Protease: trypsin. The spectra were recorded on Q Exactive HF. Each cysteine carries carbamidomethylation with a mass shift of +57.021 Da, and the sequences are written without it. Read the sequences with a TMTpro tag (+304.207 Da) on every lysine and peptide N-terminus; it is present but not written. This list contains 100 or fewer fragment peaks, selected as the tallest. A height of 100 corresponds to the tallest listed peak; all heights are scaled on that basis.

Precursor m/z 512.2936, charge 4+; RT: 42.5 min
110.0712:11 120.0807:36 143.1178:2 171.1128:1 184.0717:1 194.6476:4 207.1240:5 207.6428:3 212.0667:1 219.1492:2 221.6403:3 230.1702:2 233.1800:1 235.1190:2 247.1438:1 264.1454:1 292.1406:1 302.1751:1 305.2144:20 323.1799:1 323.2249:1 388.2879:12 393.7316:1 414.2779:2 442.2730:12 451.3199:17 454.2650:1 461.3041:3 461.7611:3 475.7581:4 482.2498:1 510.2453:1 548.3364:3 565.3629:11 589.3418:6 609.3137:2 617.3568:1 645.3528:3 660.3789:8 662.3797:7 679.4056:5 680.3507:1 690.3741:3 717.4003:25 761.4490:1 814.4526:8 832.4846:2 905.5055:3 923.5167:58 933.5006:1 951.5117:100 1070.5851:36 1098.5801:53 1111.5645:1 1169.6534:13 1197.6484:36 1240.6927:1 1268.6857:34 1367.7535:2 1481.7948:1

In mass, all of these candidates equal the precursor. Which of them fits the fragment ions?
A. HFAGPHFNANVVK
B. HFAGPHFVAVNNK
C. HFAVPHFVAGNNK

The answer is HFAGPHFVAVNNK, option B. Looking at matched b and y ions, we get 10 for A, 15 for B and 9 for C.

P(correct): 0.99
Peaks accounted for:
ion	m/z
imm H	110.0712
imm F	120.0807
internal-VA-28	143.1178
internal-VA	171.1128
internal-PH-28	207.1240
internal-FV-28	219.1492
b1^2	221.6403
internal-PH	235.1190
internal-FV	247.1438
internal-GPH	292.1406
intact tag	305.2144
a1	414.2779
b1	442.2730
y1	451.3199
y2	565.3629
b2	589.3418
b3	660.3789
y3-17	662.3797
y3	679.4056
b4	717.4003
y4-17	761.4490
b5	814.4526
y5-17	832.4846
a6	923.5167
b6-18	933.5006
b6	951.5117
a7	1070.5851
b7	1098.5801
a8	1169.6534
b8	1197.6484
a9	1240.6927
b9	1268.6857
b10	1367.7535
b11	1481.7948